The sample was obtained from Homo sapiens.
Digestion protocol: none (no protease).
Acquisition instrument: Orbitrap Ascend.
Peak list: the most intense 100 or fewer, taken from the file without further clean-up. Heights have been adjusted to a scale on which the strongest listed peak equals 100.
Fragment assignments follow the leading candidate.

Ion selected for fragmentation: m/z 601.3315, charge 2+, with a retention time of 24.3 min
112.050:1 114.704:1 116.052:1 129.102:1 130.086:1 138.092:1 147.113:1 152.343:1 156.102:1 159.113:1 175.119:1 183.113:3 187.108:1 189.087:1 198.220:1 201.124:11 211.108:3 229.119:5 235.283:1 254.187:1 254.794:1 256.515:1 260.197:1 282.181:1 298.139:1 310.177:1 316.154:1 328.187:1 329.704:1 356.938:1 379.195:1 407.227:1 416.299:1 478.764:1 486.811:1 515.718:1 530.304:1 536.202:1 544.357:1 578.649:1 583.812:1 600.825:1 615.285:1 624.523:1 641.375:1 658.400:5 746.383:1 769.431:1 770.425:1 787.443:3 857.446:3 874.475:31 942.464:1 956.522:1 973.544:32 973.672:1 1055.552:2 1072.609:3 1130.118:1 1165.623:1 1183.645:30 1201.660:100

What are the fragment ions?
y1 +K = 147.113 | y2 +L = 260.197 | y3 +R = 416.299 | y4 +Q = 544.357 | y5 +N = 658.400 | y5^2+ = 329.704 | y6 +E = 787.443 | y7 +S = 874.475 | y8 +V = 973.544 | y9 +V = 1072.609 | b2 +EV = 229.119 | b3 +V = 328.187 | b8 = 942.464 | b9 +L = 1055.552 | y1-18 = 129.102 | y1-17 = 130.086 | y5-17 = 641.375 | y6-18 = 769.431 | y7-17 = 857.446 | y8-17 = 956.522 | y8-17^2+ = 478.764 | b2-18 = 211.108 | b3-18 = 310.177 | a2 = 201.124 | p = 1201.660 | internal VS-28 = 159.113 | internal VS = 187.108 | internal VSE-18 = 298.139 | internal VSE = 316.154

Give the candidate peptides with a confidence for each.
EVVSENQRLK (confidence 99%)